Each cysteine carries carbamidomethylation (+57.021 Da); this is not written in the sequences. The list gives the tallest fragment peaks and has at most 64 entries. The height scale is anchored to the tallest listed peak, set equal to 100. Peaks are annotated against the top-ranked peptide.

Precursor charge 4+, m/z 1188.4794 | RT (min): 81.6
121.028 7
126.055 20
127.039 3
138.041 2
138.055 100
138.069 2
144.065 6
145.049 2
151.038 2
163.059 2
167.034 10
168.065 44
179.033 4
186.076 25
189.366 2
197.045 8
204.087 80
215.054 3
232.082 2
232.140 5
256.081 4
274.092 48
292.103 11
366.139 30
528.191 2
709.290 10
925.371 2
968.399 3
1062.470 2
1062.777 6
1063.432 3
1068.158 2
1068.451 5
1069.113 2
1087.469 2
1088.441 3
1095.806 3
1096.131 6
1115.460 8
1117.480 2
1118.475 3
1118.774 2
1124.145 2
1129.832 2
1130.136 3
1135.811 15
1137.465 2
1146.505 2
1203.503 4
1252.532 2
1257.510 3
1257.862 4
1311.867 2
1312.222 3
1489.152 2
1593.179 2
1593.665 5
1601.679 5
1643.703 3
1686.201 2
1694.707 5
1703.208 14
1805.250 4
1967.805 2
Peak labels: y2 (232.140), y6 (709.290), y8 (925.371), y9 (1088.441), b10 (968.399), b11 (1115.460), y20-H2O++ (1257.510), a11 (1087.469), HexNAc fragment oxonium (138.055), HexNAc fragment oxonium (144.065), HexNAc-2H2O oxonium (168.065), HexNAc-H2O oxonium (186.076), HexNAc oxonium (204.087), NeuAc-H2O oxonium (274.092), NeuAc oxonium (292.103), HexHexNAc oxonium (366.139), Hex2HexNAc oxonium (528.191), Y1+++ (1135.811), Y2+++ (1203.503), Y0++ (1601.679), Y1++ (1703.208)
Interpretation: GGNSNGALCHFPFLYNNHN(HexNAc3Hex4NeuAc1)YTDCTSEGR
Est. probability: 90%
Modified residues: an N-glycan of composition HexNAc3Hex4NeuAc1 on N19 | Calculated mass: 4749.8866 Da | Precursor mass error: +0.4 ppm | Share of listed intensity explained: 73% | Cleavages seen: 6 of 27 | Protein match: Fibronectin (FN1, P02751) | Residues: 412-439 | Organism: Homo sapiens | Neutral mass: 4749.888 Da

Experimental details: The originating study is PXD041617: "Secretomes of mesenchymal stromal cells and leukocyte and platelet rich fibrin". Sample from Homo sapiens. Sample conditions: material: L-PRF conditioned medium; extract: conditioned medium, 3 kDa ultrafiltration. Cleavage enzyme: trypsin. Acquired on LTQ Orbitrap Elite with HCD.